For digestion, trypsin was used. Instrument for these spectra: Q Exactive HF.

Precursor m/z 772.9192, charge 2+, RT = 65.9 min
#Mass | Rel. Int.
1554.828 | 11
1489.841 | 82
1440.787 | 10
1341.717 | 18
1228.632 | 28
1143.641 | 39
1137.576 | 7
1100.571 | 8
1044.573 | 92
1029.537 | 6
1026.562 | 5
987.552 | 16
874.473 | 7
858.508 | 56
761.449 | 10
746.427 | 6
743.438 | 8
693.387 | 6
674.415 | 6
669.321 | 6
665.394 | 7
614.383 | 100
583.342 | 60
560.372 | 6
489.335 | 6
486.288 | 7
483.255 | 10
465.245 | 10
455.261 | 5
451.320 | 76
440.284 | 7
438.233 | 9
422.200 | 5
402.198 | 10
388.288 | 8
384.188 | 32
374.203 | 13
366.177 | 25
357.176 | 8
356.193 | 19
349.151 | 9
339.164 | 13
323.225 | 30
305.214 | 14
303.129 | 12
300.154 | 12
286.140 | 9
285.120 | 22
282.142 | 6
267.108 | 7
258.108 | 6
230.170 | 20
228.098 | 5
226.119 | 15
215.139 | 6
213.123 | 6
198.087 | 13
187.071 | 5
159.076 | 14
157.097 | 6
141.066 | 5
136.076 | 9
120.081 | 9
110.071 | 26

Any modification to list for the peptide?
Yes - a TMTpro tag on K12.

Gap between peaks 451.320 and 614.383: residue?
The distance between the peaks is 163.063, which fits the residue mass of tyrosine (Y), 163.063.

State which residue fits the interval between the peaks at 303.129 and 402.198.
The step is 99.069; valine (V) has residue mass 99.068 and matches it.

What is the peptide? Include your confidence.
GTGSVVGELMYK(tmtpro)
Confidence: very high, 99%

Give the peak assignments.
451.320 (y(1)), 614.383 (y(2)), 858.508 (y(4)), 987.552 (y(5)), 1044.573 (y(6)), 1143.641 (y(7)), 159.076 (b(2)), 303.129 (b(4)), 402.198 (b(5)), 1026.562 (y(6)-18), 141.066 (b(2)-18), 198.087 (b(3)-18), 285.120 (b(4)-18), 384.188 (b(5)-18), 483.255 (b(6)-18), 669.321 (b(8)-18), 374.203 (a(5)), 157.097 (int VG), 187.071 (int GE), 286.140 (int VGE), 300.154 (int GEL), 136.076 (Y immonium), 305.214 (cleaved tag)

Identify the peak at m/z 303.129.
The peak at m/z 303.129 comes from b(4), that is, the first 4 residues (GTGS), charge 1+.

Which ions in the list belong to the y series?
y1, y2, y4, y5, y6 and y7.